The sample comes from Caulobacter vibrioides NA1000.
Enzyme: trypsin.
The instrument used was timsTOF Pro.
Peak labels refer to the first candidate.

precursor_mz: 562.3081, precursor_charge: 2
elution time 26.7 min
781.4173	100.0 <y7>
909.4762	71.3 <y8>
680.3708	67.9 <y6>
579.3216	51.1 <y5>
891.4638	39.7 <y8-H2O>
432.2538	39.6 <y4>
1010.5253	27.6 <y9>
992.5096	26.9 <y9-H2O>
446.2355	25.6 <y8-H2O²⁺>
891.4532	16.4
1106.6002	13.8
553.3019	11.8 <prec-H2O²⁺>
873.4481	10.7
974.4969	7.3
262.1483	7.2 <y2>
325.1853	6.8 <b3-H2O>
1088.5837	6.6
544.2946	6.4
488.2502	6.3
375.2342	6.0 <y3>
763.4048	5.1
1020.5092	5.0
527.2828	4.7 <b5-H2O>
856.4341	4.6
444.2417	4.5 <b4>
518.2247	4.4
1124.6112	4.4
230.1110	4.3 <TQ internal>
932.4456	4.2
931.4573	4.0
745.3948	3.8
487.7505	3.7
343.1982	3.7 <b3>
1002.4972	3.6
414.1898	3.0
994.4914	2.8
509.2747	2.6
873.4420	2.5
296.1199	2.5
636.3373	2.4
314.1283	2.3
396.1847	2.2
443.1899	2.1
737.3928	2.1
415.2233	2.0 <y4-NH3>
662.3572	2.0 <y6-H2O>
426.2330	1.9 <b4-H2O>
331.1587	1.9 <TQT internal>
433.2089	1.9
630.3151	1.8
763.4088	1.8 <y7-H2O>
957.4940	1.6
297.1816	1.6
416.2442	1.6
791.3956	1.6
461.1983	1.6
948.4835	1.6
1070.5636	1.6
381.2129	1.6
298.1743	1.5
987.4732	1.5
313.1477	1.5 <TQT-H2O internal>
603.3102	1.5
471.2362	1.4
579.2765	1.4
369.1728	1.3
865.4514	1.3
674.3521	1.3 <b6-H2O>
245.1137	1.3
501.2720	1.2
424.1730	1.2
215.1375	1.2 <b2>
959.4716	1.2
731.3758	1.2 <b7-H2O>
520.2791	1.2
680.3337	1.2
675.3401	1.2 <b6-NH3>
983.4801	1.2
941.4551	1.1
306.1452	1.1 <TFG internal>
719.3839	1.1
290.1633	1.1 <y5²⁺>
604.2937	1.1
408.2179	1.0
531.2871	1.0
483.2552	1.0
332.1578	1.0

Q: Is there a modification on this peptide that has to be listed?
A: Nope.

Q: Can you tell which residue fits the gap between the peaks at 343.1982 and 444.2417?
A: That is a gap of 101.0435, so it matches threonine (T) (residue mass 101.0477).

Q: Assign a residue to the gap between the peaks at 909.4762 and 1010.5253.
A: The gap amounts to 101.0491; the matching residue is threonine (T) at residue mass 101.0477.

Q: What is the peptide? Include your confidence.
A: {"LTQTTFGISR": 0.99}

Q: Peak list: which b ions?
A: b2, b3 and b4.

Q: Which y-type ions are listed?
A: y2, y3, y4, y5, y6, y7, y8 and y9.